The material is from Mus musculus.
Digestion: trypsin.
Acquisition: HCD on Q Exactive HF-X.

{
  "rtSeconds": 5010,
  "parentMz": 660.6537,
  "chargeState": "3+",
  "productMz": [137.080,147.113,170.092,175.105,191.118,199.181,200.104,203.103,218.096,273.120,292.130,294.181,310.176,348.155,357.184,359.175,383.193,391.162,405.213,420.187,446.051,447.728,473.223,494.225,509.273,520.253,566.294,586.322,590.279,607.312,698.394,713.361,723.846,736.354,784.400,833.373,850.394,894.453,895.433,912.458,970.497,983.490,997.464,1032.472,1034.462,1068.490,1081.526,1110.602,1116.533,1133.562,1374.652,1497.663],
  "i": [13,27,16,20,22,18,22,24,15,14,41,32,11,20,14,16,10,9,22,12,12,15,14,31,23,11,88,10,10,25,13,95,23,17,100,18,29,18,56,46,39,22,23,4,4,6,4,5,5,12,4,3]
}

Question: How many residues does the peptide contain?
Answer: 17 residues.

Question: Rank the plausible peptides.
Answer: TTYQIENFAQAFGSQFK (99%)

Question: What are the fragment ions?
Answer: 784.400 is y7; 713.361 is y6; 566.294 is y5; 895.433 is y8-NH3; 912.458 is y8; 292.130 is int YQ; 294.181 is y2; 494.225 is b4; 850.394 is b7; 147.113 is y1; 607.312 is b5; 203.103 is b2; 509.273 is y4; 997.464 is b8; 200.104 is int AQ; 405.213 is y3-NH3; 983.490 is y9; 348.155 is b3-H2O; 175.105 is a2; 833.373 is b7-NH3; 894.453 is y8-H2O; 736.354 is b6; 447.728 is y8-H2O 2+; 357.184 is y6 2+; 273.120 is int GSQ; 420.187 is int FGSQ; 590.279 is b5-NH3; 391.162 is int ENF